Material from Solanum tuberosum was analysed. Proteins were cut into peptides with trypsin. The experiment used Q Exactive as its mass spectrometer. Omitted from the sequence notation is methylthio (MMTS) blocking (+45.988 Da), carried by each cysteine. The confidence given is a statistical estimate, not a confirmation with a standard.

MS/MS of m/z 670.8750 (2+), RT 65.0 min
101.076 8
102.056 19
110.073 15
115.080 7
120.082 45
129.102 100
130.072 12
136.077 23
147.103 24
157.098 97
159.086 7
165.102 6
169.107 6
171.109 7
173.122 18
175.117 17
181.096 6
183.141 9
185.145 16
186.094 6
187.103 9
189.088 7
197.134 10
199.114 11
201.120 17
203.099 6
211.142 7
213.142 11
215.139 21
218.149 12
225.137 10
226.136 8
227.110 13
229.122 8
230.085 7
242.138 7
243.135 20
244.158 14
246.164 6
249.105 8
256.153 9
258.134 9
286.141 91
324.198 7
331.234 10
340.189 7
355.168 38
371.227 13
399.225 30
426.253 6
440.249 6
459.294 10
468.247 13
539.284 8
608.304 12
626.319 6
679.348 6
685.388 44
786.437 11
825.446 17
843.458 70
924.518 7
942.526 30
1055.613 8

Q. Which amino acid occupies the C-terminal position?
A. K = lysine.

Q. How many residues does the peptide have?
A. 13 residues in total.

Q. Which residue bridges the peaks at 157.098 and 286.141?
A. The match is glutamate (E): gap 129.043, residue mass 129.043.

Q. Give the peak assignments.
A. y2 218.149; y3 331.234; y4 459.294; y6 685.388; y7 786.437; y8 843.458; y9 942.526; y10 1055.613; b2 157.098; b3 286.141; b4 399.225; y8-H2O 825.446; y9-H2O 924.518; a2 129.102; a4 371.227; int EL-CO 215.139; int EL 243.135; int PEQI 468.247; int PEQIA 539.284; Imm-E 102.056

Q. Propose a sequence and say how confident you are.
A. {"GVELVGTPEQIAK": "near certain"}

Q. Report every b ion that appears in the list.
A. b2, b3 and b4.

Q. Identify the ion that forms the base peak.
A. Assignment for m/z 129.102: a2, i.e. the first 2 residues (GV), charge 1+, minus CO.

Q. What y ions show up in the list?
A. y2, y3, y4, y6, y7, y8, y9 and y10.

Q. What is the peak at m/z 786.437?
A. m/z 786.437 is labelled y7, which refers to the last 7 residues (TPEQIAK), charge 1+.